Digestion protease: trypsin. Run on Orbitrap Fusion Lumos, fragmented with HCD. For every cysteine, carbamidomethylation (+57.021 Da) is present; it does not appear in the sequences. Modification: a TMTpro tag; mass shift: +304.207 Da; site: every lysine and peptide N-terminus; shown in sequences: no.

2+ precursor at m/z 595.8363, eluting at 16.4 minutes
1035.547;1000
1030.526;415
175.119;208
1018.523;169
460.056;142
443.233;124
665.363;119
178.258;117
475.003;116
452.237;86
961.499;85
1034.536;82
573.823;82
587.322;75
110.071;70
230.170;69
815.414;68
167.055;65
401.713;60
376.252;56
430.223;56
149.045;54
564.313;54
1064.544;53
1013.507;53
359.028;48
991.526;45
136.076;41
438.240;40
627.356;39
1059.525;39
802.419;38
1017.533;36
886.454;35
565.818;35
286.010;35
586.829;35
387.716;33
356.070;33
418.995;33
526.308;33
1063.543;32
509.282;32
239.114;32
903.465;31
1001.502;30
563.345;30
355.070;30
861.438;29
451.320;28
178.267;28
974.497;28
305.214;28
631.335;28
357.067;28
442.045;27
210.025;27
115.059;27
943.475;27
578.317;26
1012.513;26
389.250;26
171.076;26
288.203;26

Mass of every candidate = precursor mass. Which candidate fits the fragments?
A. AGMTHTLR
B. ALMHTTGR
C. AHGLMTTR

AGMTHTLR, labeled A.

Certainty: 99%
Ion assignments: 175.119 y1 | 443.233 b6-H2O²⁺ | 665.363 b4 | 452.237 b6²⁺ | 587.322 precursor-NH3²⁺ | 110.071 imm(H) | 815.414 y7 | 401.713 b5²⁺ | 376.252 b1 | 564.313 b3 | 627.356 y5 | 802.419 b5 | 586.829 precursor-H2O²⁺ | 526.308 y4 | 509.282 y4-NH3 | 903.465 b6 | 305.214 cleaved tag | 389.250 y3 | 288.203 y2